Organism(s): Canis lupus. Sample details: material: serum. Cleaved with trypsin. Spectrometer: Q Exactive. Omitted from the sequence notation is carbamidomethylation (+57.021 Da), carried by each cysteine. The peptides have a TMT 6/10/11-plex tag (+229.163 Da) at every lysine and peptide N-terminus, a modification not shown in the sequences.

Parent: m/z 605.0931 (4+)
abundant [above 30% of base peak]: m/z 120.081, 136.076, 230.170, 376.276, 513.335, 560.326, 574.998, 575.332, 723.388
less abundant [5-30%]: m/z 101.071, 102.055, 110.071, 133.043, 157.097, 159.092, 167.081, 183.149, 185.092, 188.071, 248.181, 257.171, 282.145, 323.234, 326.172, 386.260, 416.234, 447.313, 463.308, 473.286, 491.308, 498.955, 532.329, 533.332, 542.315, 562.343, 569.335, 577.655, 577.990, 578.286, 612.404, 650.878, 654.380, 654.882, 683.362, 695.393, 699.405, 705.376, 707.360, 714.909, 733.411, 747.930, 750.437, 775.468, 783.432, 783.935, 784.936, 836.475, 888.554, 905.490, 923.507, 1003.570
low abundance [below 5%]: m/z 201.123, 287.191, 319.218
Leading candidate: GVSSYLSPPSPLDLYVHK, firm, 99%
Monoisotopic mass: 2416.3408 Da
Cleavages seen: 14 of 17
Measured neutral mass: 2416.343 Da
Peaks accounted for:
y1+ 376.276
imm. Y 136.076
tag ion 230.170
b5+ 723.388
y2+ 513.335
b4+ 560.326
imm. H 110.071
y11++ 747.930
internal SP-CO 157.097
a5+ 695.393
y2++ 257.171
y3+ 612.404
b6+ 836.475
internal PLD 326.172
internal SP 185.092
y4+ 775.468
y10++ 699.405
y11+++ 498.955
b7+ 923.507
internal SPP 282.145
b4-H2O+ 542.315
b2+ 386.260
b7-H2O+ 905.490
y9++ 650.878
y5+ 888.554
a4+ 532.329
b5-H2O+ 705.376
internal SP-H2O 167.081
y6+ 1003.570
b1+ 287.191
internal LS 201.123